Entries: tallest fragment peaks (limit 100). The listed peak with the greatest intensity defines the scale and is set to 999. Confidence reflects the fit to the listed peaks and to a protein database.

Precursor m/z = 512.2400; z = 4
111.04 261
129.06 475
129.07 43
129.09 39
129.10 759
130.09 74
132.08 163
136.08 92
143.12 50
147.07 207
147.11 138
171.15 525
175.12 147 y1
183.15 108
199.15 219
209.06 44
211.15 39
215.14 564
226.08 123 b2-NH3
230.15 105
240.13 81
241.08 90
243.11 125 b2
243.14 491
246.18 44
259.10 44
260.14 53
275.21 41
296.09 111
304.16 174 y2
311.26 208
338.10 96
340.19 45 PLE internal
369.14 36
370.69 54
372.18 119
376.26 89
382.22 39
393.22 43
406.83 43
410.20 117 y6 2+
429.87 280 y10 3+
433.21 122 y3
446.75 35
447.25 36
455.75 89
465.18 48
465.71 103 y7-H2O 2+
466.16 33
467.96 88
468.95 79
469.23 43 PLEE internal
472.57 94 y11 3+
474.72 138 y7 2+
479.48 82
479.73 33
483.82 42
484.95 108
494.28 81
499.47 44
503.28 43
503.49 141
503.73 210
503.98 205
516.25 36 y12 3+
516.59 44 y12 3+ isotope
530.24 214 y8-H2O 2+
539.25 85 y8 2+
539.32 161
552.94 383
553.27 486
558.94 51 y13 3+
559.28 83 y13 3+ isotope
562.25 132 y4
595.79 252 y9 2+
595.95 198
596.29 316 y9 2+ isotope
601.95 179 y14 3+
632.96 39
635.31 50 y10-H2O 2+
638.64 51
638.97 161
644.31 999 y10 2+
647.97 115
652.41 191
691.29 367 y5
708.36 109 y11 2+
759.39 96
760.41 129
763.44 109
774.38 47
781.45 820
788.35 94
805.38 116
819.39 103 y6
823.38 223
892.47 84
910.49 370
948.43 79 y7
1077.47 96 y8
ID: NQEQMKPLEEKQ[+0.9840]EEER (fairly high, 90%)
Molecular formula: C83H136N24O34S
Mass error: -3.1 ppm
Bond coverage: 14 of 15
Protein match: 26S proteasome regulatory subunit 4 (PSMC1, P62191)
Location: 81-96
Taxon: Homo sapiens
Measured neutral mass: 2044.931 Da
Probable second peptide in the scan: LEELYTKK (2+, m/z 512.29): 147.11 = y1; 243.14 = b2; 275.21 = y2; 372.18 = b3; 376.26 = y3; 539.32 = y4; 652.41 = y5; 781.45 = y6; 910.49 = y7

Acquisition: This sample is of Homo sapiens origin. Proteins were proteolysed with trypsin. Dissociation method: HCD.